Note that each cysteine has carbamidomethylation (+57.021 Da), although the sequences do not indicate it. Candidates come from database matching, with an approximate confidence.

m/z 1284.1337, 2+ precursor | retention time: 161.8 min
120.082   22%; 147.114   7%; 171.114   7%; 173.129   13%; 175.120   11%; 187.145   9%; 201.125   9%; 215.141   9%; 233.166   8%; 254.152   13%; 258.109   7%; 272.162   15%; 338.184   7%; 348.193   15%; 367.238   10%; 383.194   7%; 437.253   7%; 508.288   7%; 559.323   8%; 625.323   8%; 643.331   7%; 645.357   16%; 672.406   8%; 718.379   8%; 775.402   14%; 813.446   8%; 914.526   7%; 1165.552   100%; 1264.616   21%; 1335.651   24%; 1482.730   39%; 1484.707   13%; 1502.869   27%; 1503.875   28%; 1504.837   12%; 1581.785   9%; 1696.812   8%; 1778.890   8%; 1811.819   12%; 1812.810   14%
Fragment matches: 120.082 imm F | 171.114 b2 | 175.120 y1 | 187.145 int(LT-CO) | 215.141 int(LT) | 254.152 b3-H2O | 272.162 b3 | 338.184 y2 | 367.238 b4-H2O | 437.253 y3 | 508.288 y4 | 625.323 b6-H2O | 643.331 b6 | 645.357 y5 | 1165.552 y9 | 1264.616 y10 | 1335.651 y11 | 1482.730 y12 | 1581.785 y13 | 1696.812 y14
Rank 1: GLTLEELDDVFAVPMYEHAVYR, probability 0.99
Modified residues: none
Theoretical neutral mass: 2566.2414 Da
Bond coverage: 14 of 21
From protein: Hgt19p (HGT19, Q5A7L9)
Protein positions: 563-584
Neutral mass: 2566.253 Da
Order not fixed by the main ion series: G1-L2, L4-E6, L7-D8, P14-E17

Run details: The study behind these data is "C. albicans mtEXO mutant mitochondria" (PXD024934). Taxon: Candida albicans. Conditions of this sample: material: isolated mitochondria; extract: FASP trypsin digest. The digestion used trypsin. Instrument: LTQ Orbitrap Elite; fragmentation: HCD.